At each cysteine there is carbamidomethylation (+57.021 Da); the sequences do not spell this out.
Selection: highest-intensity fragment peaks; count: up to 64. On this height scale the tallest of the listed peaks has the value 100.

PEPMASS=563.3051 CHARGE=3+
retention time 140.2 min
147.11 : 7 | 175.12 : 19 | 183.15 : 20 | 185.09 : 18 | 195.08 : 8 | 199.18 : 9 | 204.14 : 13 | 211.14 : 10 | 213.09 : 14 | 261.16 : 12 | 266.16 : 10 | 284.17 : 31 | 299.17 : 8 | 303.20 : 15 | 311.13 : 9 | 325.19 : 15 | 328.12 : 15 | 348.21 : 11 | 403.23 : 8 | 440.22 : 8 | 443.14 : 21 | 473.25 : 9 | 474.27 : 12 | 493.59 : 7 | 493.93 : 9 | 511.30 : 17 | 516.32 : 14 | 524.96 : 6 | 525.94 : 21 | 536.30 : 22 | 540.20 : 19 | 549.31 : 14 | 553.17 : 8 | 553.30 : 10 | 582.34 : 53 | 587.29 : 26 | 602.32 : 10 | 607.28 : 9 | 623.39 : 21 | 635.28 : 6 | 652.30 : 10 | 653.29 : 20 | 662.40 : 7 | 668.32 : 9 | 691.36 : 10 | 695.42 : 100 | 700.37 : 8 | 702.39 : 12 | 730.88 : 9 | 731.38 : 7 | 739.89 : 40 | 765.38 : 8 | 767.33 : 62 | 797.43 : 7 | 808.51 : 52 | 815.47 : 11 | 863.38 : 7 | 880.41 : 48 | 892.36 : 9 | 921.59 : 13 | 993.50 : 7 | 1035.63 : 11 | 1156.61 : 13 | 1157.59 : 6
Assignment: DPDDPLNIIIANIHK
Estimated probability: 0.80
Other possibilities: PDDDPLNIIIANIHK - 0.20
Precursor neutral mass: 1686.893 Da
Matched peaks for the first candidate:
y1: 147.11
PL-CO internal: 183.15
a2: 185.09
b2-H2O: 195.08
PL internal: 211.14
b2: 213.09
y2-H2O: 266.16
y2: 284.17
IAN internal: 299.17
PLN internal: 325.19
b3: 328.12
y6++: 348.21
DPLN internal: 440.22
b4: 443.14
y4: 511.30
y14+++: 524.96
b5: 540.20
y5: 582.34
y11++: 623.39
PDDPLN internal: 652.30
b6: 653.29
y6: 695.42
b7: 767.33
y7: 808.51
b8-NH3: 863.38
b8: 880.41
y8: 921.59
b9: 993.50
y9: 1035.63

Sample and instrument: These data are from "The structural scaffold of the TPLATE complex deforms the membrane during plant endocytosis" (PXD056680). The sample comes from Arabidopsis thaliana. Digested with trypsin.